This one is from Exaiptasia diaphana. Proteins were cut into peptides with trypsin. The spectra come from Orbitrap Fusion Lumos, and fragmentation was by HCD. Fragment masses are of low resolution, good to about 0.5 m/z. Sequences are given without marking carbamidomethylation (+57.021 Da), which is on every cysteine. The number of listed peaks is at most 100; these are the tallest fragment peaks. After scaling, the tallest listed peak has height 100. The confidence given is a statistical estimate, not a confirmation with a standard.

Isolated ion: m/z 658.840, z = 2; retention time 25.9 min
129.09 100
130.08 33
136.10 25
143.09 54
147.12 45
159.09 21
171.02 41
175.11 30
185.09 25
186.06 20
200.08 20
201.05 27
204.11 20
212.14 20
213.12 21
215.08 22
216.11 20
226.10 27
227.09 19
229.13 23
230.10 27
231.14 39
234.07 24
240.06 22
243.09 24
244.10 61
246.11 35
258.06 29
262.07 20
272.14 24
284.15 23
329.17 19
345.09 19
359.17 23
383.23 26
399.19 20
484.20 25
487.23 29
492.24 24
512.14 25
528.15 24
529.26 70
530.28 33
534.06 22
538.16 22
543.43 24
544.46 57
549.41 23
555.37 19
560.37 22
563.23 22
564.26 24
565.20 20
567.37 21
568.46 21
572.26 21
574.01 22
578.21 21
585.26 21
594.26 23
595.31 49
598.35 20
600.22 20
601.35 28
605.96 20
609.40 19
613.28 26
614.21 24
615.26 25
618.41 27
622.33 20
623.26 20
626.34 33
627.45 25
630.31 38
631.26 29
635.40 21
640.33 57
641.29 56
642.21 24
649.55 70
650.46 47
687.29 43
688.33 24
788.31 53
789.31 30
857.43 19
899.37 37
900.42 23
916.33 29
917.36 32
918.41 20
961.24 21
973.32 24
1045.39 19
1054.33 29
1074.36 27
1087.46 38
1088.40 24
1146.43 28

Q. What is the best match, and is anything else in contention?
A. AVTEQTGTPADVK - 99%

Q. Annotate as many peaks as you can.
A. y1-H2O = 129.09; a2 = 143.09; y1 = 147.12; b2 = 171.02; y2-NH3 = 229.13; a3 = 244.10; y2 = 246.11; b3 = 272.14; b4-H2O = 383.23; b5-NH3 or y5-NH3 = 512.14; y5 or b5 = 529.26; b6-NH3 or y6-NH3 = 613.28; y6 = 630.31; precursor-H2O^2 = 649.55; y7 = 687.29; y7 M+1 = 688.33; y8 or b8 = 788.31; y9 = 916.33; y10 = 1045.39; y11 = 1146.43